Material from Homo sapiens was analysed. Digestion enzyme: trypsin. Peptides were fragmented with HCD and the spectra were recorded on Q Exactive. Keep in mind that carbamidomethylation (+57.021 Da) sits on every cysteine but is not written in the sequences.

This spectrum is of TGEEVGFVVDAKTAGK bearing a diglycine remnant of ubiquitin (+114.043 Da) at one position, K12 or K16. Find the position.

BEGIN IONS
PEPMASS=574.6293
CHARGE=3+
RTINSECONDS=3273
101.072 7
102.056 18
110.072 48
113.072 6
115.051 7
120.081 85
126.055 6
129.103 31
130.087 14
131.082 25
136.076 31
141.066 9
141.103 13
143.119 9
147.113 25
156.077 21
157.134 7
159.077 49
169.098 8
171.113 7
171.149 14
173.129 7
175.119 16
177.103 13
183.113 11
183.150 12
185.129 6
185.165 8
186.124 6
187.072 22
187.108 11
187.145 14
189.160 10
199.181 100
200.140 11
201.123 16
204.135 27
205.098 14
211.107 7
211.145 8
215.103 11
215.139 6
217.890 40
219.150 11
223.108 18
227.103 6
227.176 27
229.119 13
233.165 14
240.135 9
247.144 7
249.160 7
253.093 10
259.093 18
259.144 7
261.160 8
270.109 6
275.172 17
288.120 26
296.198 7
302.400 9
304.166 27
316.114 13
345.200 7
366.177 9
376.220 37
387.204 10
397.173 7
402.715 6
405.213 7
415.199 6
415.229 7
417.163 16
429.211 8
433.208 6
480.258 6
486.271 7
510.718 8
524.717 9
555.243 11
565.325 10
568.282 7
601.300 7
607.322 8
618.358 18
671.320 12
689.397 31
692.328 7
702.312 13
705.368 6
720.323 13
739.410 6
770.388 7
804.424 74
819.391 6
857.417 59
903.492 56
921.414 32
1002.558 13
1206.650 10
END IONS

The residue carrying it is K12: TGEEVGFVVDAK[GG]TAGK. Localization to K12 is in line with y1 at 147.113, y2 at 204.135 and y4 at 376.220; localization to K16 is not.

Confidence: secure
Peak assignments: y1 147.11, y2 204.14, y3 275.17, y4 376.22, y5 618.36, y6 689.40, y6^2+ 345.20, y7 804.42, y7^2+ 402.72, y8 903.49, y9 1002.56, y11 1206.65, b2 159.08, b3 288.12, b4 417.16, b7 720.32, b8 819.39, y1-H2O 129.10, y1-NH3 130.09, y2-H2O 186.12, y2-NH3 187.11, b2-H2O 141.07, b3-H2O 270.11, b6-H2O 555.24, b7-H2O 702.31, a2 131.08, a7 692.33, internal VGF 304.17, internal GEE 316.11, internal AK[GG]T 415.23, internal DAK[GG] 429.21, internal EVGF 433.21, internal AK[GG]TA 486.27, immonium E 102.06, immonium F 120.08